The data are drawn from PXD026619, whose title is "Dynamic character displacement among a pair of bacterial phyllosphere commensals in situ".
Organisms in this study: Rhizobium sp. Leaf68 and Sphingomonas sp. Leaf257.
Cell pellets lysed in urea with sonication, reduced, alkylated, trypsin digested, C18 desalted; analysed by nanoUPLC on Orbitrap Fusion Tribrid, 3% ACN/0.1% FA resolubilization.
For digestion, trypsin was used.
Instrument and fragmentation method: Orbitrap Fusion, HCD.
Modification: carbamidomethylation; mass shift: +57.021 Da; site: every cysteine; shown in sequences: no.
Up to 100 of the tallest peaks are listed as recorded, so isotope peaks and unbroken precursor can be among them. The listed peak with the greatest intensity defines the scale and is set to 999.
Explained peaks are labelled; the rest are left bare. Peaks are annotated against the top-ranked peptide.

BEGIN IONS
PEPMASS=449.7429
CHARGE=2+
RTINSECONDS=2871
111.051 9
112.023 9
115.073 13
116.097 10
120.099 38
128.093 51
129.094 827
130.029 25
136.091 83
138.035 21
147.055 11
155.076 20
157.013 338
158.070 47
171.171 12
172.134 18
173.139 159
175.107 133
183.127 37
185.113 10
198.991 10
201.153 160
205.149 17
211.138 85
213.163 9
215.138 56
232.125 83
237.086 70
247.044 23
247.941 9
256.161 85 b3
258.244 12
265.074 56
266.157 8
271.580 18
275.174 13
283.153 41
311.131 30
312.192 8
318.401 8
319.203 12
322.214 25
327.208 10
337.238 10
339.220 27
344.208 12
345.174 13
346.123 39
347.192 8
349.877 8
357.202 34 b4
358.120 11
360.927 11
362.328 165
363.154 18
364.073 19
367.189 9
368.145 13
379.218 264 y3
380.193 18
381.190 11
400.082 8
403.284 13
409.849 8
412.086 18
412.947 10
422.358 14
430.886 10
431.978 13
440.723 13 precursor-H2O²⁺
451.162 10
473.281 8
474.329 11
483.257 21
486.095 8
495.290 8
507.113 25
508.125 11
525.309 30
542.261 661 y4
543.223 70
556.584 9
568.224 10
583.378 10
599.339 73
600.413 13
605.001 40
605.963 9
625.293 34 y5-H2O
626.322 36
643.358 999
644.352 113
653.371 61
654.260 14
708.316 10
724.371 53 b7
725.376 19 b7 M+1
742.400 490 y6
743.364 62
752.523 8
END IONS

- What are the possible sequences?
  GVVTYFGR (99%)

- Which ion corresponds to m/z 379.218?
  Peak m/z 379.218 -> y3: the last 3 residues (FGR), charge 1+.

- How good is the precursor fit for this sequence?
  The calculated m/z comes out at 449.7427, for an error of +0.4 ppm.